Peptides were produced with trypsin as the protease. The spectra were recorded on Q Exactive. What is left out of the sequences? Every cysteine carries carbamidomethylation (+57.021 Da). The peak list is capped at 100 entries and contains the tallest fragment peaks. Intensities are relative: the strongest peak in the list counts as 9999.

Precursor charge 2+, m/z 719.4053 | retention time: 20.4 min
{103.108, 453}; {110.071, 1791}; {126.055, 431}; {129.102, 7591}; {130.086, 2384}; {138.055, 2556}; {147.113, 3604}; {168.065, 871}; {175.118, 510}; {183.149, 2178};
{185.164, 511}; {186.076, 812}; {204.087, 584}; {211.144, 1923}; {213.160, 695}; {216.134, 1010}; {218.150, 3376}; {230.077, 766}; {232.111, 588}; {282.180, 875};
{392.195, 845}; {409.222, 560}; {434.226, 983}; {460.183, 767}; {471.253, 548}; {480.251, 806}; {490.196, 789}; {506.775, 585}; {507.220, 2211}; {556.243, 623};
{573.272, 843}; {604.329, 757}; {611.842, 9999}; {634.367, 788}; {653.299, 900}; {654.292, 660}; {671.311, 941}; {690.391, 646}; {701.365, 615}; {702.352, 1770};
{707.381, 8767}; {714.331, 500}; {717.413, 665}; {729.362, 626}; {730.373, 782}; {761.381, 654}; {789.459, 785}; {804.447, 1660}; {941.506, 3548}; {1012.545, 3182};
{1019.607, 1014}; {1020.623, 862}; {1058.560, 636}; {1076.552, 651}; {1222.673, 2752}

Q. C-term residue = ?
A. Residue: lysine (K).

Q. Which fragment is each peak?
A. 147.11 (y1), 218.15 (y2), 434.23 (y4), 604.33 (y6), 717.41 (y7), 804.45 (y8), 941.51 (y9), 471.25 (y9^2+), 1012.55 (y10), 506.78 (y10^2+), 1222.67 (y12), 611.84 (y12^2+), 216.13 (b2), 634.37 (b6), 129.10 (y1-H2O), 130.09 (y1-NH3), 183.15 (PL-CO internal), 211.14 (PL internal), 282.18 (PLA internal), 409.22 (LAHS internal), 110.07 (imm. H)

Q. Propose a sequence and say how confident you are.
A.
  SKPLAHSIAVSEAK | 99%

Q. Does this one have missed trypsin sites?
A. Missed cleavages: none.

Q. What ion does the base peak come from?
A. m/z 611.842 is y12^2+: the last 12 residues (PLAHSIAVSEAK), charge 2+.

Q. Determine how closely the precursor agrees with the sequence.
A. The theoretical value, m/z 719.4066, yields a relative error of -1.9 ppm.

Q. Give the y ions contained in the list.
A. y1, y2, y4, y6, y7, y8, y9, y10 and y12.